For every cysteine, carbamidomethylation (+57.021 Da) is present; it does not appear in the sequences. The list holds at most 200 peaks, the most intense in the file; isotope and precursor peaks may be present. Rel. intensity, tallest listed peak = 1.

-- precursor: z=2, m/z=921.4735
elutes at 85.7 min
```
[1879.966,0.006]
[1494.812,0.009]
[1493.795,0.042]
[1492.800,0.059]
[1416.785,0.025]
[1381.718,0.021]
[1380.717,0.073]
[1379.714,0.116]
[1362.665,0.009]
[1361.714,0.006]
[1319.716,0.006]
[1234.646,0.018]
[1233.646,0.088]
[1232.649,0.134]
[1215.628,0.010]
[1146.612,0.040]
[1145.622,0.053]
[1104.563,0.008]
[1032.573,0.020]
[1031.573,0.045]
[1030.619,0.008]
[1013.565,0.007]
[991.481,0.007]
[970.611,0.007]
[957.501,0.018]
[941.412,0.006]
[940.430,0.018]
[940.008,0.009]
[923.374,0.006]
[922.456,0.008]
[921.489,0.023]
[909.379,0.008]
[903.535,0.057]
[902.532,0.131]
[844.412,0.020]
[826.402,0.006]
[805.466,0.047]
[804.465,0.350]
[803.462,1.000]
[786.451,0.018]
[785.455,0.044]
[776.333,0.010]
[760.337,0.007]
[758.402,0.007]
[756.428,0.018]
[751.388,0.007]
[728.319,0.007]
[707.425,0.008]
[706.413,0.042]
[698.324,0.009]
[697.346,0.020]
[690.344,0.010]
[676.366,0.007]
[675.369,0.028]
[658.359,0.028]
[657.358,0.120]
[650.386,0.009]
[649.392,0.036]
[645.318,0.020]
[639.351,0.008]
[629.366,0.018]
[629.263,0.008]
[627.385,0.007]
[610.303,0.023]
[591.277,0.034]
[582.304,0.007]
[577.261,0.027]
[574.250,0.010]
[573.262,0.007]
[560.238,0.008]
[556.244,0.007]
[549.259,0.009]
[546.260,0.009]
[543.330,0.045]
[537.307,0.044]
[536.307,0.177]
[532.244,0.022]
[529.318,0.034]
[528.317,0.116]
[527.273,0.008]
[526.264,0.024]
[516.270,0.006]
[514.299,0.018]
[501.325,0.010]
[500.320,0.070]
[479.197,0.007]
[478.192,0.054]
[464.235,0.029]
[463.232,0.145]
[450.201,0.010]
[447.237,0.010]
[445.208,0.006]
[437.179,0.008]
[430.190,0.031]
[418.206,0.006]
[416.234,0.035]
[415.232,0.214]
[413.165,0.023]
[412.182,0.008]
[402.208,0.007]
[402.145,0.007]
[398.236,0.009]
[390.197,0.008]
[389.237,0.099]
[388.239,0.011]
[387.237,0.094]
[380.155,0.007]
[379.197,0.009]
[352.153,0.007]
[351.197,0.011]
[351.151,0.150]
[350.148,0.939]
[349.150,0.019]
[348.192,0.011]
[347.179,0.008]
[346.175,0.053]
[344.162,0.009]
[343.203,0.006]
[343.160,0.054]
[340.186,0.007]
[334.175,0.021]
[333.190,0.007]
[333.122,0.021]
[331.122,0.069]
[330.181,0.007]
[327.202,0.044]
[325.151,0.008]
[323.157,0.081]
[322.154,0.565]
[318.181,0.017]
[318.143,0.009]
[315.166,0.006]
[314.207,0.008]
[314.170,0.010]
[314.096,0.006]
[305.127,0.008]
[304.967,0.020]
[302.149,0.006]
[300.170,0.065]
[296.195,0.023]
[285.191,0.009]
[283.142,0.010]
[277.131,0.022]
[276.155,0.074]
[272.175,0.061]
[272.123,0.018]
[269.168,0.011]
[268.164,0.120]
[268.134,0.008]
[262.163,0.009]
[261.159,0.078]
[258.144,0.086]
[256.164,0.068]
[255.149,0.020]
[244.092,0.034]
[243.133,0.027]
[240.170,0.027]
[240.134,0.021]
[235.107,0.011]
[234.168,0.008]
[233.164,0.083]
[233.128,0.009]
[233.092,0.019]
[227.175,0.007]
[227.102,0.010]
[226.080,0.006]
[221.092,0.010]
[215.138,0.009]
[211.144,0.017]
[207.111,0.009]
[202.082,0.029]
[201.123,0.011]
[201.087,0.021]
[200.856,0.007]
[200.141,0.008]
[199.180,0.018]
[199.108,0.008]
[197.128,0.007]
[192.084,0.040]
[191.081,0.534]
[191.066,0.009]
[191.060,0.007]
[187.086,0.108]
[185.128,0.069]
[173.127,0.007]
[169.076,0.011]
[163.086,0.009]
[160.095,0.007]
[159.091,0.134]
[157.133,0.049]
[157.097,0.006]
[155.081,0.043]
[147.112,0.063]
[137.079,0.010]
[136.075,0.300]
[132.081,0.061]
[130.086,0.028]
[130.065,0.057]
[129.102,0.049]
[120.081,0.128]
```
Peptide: YWLFSNEVPGLFIEK
Est. probability: 0.99
Also possible: -
Formula: C91H128N18O23 | Calculated monoisotopic mass: 1840.9400 Da | Precursor mass error: -4.1 ppm | Matched intensity: 73% | Cleavages seen: 13 of 14 | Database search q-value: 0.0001 | Organism: Mus musculus | Order not shown by the fragments: Y1-W2
Fragment ions:
Imm-F	120.081
y1-H2O	129.102
y1-NH3	130.086
Imm-Y	136.075
Imm-Y M+1	137.079
y1	147.112
internal-PG	155.081
Imm-W	159.091
Imm-W M+1	160.095
internal-VP	197.128
internal-SN	202.082
internal-FS-CO	207.111
internal-IE-CO	215.138
internal-NE-H2O	226.080
internal-LF-CO	233.164
internal-LF-CO M+1	234.168
internal-FS	235.107
internal-IE	243.133
internal-NE	244.092
y2-H2O	258.144
internal-LF	261.159
internal-LF M+1	262.163
internal-PGL	268.164
internal-PGL M+1	269.168
internal-WL-CO	272.175
y2	276.155
internal-WL	300.170
internal-GLF	318.181
a2	322.154
a2 M+1	323.157
internal-NEV-H2O	325.151
internal-LFS-H2O	330.181
internal-SNE	331.122
internal-NEV	343.160
internal-NEV M+1	344.162
internal-LFS	348.192
internal-FSN	349.150
b2	350.148
b2 M+1	351.151
b2 M+2	352.153
y3	389.237
internal-PGLF	415.232
internal-PGLF M+1	416.234
internal-SNEV	430.190
internal-WLF	447.237
b3	463.232
b3 M+1	464.235
internal-FSNE	478.192
internal-FSNE M+1	479.197
internal-PGLFI	528.317
internal-PGLFI M+1	529.318
y4	536.307
y4 M+1	537.307
a4	582.304
b4	610.303
y5	649.392
internal-PGLFIE	657.358
internal-PGLFIE M+1	658.359
y6	706.413
y7-H2O	785.455
y7	803.462
y7 M+1	804.465
y7 M+2	805.466
y8	902.532
y8 M+1	903.535
b7	940.430
y9-H2O	1013.565
y9	1031.573
y9 M+1	1032.573
y10	1145.622
y11-NH3	1215.628
y11	1232.649
y11 M+1	1233.646
y11 M+2	1234.646
y12-H2O	1361.714
y12	1379.714
y12 M+1	1380.717
y12 M+2	1381.718
y13	1492.800
y13 M+1	1493.795

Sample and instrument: Sample organism: Mus musculus. Conditions of this sample: material: male germ cells; fraction: fraction 5. The protease here was trypsin. The fragmentation method was HCD, and the measurements were made on Q Exactive HF.